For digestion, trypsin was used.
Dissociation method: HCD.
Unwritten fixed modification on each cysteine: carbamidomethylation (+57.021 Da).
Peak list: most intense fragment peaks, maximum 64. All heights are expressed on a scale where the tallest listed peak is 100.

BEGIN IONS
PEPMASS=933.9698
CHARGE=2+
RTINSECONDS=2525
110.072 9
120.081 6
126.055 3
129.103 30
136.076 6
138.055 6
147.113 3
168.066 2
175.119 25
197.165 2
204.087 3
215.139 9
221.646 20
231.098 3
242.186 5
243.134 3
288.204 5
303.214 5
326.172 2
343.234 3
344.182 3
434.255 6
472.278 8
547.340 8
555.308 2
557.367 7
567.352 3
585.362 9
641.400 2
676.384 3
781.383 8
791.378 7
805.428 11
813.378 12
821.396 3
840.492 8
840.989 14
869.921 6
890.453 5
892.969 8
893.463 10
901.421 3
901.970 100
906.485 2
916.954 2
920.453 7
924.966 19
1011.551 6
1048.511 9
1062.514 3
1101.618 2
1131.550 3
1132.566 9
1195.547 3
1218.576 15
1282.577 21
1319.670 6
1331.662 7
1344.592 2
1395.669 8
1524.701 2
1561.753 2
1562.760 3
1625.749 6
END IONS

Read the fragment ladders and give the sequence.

Taking the precursor at m/z 933.9698 with its charge of 2+, we get a neutral mass of 1865.925 Da.

y series, C-terminal end first, starting from the mass of water plus a proton (19.018):
y1 175.119: +156.101 = R
y2 303.214: +128.095 = K
y3 434.255: +131.041 = M
y4 547.340: +113.085 = L/I
y5 676.384: +129.044 = E
y6 805.428: +129.044 = E
y7 920.453: +115.025 = D
y8 1048.511: +128.058 = Q
y9 1195.547: +147.036 = M(+15.99)
y10 1282.577: +87.030 = S
y11 1395.669: +113.092 = L/I
y12 1524.701: +129.032 = E
y13 1625.749: +101.048 = T
Subtract the last y ion from the whole peptide (MH+): 241.18 = tentatively K + L/I, order unknown

In the b series, reading runs from the N-terminus and begins at a proton (1.007):
b2 242.186: +241.179 = tentatively K + L/I, order unknown
b3 343.234: +101.048 = T
b4 472.278: +129.044 = E
b5 585.362: +113.084 = L/I
b 1062.514: +477.152 = an unread stretch

Together the steps give [gap 241.179]TELSM(+15.99)QDEELMKR, with each open stretch written as its mass. Leu and Ile weigh the same, so both are written L.

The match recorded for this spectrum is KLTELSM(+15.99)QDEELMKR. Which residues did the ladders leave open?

- KL: calculated 241.179, observed 241.179
Calculated mass 1865.923 Da; observed 1865.925 Da.

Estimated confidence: confident, 99%
Fragment annotation:
175.12,y1
303.21,y2
434.26,y3
547.34,y4
676.38,y5
805.43,y6
920.45,y7
1048.51,y8
1195.55,y9
1282.58,y10
1395.67,y11
1524.70,y12
1625.75,y13
813.38,y13++
869.92,y14++
242.19,b2
343.23,b3
472.28,b4
585.36,b5
1062.51,b9
1131.55,y9-CH4SO
1218.58,y10-CH4SO
1331.66,y11-CH4SO
1561.75,y13-CH4SO
781.38,y13-CH4SO++
567.35,b5-H2O
557.37,a5
901.97,parent-CH4SO++
924.97,parent-H2O++
326.17,int LTE-H2O
344.18,int LTE
1562.76,y13-CH4SO M+1